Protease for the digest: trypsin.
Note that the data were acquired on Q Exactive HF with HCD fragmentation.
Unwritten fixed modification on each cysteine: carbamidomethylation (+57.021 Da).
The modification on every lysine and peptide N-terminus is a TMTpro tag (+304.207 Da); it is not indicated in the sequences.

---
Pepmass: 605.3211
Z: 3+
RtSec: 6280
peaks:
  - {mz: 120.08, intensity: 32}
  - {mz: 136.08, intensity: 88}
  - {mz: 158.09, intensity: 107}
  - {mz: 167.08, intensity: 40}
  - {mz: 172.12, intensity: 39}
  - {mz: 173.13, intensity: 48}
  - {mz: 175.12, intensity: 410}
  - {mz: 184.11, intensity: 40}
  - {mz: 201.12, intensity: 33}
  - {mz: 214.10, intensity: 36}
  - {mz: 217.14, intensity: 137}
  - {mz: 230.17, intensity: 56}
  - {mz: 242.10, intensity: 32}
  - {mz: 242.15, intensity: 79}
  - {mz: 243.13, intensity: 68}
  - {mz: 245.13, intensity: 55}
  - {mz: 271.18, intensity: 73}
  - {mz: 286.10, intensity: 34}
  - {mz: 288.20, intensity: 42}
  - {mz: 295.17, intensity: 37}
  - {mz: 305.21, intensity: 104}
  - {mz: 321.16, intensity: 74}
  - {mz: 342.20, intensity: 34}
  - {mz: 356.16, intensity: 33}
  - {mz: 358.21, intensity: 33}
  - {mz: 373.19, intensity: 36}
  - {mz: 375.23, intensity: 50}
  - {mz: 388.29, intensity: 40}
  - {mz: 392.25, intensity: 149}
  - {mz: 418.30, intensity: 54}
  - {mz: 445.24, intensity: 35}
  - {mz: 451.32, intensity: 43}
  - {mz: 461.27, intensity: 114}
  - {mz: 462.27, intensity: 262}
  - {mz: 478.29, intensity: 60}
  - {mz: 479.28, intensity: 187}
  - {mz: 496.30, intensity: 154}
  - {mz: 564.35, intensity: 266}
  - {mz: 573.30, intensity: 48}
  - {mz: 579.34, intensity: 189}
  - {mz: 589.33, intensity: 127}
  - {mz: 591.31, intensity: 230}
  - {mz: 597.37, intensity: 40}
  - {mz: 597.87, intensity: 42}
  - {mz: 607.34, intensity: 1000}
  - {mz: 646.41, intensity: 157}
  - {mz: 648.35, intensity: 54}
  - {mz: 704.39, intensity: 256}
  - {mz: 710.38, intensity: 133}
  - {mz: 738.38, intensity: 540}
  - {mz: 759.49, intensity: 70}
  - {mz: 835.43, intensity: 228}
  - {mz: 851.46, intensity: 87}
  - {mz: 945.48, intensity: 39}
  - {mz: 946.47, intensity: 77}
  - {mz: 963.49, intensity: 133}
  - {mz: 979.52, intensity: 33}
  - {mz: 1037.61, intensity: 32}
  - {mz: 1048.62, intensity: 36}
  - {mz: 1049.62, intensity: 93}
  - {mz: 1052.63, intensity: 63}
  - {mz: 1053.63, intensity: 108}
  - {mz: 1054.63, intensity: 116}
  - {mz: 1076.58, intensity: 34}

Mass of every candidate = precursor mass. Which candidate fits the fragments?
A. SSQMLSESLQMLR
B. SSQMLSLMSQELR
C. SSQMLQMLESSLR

SSQMLQMLESSLR, listed as C. For the b and y ions, the match counts are 9 for A, 9 for B and 15 for C.

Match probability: 0.99
Matched peaks: {"158.09": "y1-NH3", "173.13": "internal SL-CO", "175.12": "y1", "201.12": "internal SL", "217.14": "internal ML-CO", "242.15": "internal LQ", "243.13": "internal LE", "245.13": "internal ML", "271.18": "y2-NH3", "288.20": "y2", "305.21": "cleaved tag", "358.21": "y3-NH3", "373.19": "internal QML", "375.23": "y3", "392.25": "b1", "445.24": "y4-NH3", "461.27": "b2-H2O", "462.27": "y4", "479.28": "b2", "573.30": "y5-H2O", "579.34": "a3", "589.33": "b3-H2O", "591.31": "y5", "607.34": "b3", "704.39": "y6", "710.38": "a4", "738.38": "b4", "835.43": "y7", "851.46": "b5", "945.48": "y8-H2O", "946.47": "y8-NH3", "963.49": "y8", "979.52": "b6", "1076.58": "y9"}